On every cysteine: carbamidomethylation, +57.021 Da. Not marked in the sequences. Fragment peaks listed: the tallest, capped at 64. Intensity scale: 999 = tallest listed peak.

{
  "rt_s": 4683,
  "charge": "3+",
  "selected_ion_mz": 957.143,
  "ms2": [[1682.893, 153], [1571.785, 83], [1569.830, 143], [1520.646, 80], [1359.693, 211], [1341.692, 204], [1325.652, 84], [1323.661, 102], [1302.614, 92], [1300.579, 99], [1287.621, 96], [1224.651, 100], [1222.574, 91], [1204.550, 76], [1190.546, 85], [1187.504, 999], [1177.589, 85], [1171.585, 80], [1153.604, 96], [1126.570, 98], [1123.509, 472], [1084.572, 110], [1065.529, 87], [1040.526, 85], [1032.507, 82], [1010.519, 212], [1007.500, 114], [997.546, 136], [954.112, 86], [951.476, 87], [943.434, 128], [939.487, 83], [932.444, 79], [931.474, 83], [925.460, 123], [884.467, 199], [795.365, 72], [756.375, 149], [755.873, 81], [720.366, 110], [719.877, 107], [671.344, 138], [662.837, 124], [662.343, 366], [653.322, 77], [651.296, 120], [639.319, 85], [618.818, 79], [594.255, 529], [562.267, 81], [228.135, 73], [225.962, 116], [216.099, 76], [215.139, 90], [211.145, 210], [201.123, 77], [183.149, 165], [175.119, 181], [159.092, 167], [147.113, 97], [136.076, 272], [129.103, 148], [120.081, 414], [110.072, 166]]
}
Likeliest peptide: IIFHPEFLSSTSPLLPM[Oxidation]DYEDFVR
Reliability: probable
Modified residues: oxidation on M17
Formula: C134H197N29O39S
Monoisotopic mass: 2868.4044 Da
Matched intensity: 56%
Precursor neutral mass: 2868.407 Da
Residues whose order the peaks leave open: I1-F7, S10-S12, P13-L14, P16-M17, D18-V23
Peaks accounted for:
ion	m/z
imm. H	110.072
imm. F	120.081
imm. Y	136.076
y1	175.119
internal PL-CO	183.149
internal LS	201.123
internal PL	211.145
y9²⁺	594.255
b12-H2O²⁺	671.344
b13-H2O²⁺	719.877
y12²⁺	755.873
b7	884.467
y7	943.434
prec-NH3³⁺	951.476
b8	997.546
b9	1084.572
y9-CH4SO	1123.509
b10-H2O	1153.604
y9	1187.504
y10	1300.579
b12-H2O	1341.692
b12	1359.693
b14	1569.830
b15	1682.893

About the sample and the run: Sample species: Scophthalmus maximus. Conditions of this sample: material: liver lipid droplets; time: 48 hours post-injection; treatment: PBS injection (control). The sample was digested using trypsin. The instrument was Q Exactive HF, and the fragmentation method was HCD.